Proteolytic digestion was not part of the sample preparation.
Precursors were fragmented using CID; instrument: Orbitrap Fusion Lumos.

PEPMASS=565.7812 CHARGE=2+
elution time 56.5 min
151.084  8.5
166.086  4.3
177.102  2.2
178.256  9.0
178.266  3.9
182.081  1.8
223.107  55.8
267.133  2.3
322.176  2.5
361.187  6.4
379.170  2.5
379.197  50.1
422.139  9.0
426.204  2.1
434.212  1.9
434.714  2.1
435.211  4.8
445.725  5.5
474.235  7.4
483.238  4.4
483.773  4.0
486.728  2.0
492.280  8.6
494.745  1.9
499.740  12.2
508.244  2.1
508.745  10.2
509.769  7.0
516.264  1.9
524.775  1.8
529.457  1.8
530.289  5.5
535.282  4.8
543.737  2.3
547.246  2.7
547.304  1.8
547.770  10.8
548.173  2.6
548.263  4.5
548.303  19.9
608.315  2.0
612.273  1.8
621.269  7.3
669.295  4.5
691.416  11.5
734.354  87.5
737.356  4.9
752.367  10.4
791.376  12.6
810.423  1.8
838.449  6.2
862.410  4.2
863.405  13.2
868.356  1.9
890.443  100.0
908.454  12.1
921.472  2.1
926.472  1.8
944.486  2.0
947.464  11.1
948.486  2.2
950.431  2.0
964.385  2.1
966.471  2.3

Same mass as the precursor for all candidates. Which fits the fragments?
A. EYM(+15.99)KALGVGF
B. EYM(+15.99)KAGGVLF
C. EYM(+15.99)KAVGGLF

Final answer: A, EYM(+15.99)KALGVGF.

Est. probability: 99%
Peak assignments:
y1 166.086
y2 223.107
y3 322.176
y4 379.197
y5 492.280
y7 691.416
y8 838.449
b6 752.367
b8 908.454
b9++ 483.238
y4-H2O 361.187
b3-H2O 422.139
b5-H2O 621.269
b6-H2O 734.354
b7-H2O 791.376
b8-H2O 890.443
b8-H2O++ 445.725
b9-H2O 947.464
b9-H2O++ 474.235